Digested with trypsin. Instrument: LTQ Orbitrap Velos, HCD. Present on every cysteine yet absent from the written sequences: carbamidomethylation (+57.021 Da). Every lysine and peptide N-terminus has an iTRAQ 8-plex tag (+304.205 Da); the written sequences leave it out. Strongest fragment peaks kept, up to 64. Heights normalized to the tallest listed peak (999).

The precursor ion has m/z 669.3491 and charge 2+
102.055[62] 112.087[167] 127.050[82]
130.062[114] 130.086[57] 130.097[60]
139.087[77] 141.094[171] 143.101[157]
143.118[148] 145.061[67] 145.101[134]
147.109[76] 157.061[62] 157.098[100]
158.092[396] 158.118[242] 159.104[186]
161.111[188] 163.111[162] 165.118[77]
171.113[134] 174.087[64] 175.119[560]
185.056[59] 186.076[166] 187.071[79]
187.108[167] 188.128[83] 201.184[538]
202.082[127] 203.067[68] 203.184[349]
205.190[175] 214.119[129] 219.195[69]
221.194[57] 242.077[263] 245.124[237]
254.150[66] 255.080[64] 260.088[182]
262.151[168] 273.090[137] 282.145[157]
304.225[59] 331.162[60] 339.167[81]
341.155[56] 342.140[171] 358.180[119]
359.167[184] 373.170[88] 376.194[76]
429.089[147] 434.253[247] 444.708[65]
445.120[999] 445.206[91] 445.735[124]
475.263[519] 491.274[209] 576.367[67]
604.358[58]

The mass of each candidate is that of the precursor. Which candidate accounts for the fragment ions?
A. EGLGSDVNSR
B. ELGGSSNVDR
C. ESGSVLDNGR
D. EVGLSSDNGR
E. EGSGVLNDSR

A
Count of matched b and y ions: 8 for A, 4 for B, 2 for C, 2 for D and 4 for E.

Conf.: 0.99
Interpreted peaks:
102.055 immonium E
112.087 immonium R-NH3
158.092 y1-NH3+
175.119 y1+
242.077 int GSD-H2O
245.124 y2-NH3+
260.088 int GSD
262.151 y2+
339.167 y6++
358.180 y3-H2O+
359.167 y3-NH3+
373.170 int LGSD
376.194 y3+
434.253 b1+
475.263 y4+
491.274 b2+
576.367 a3+
604.358 b3+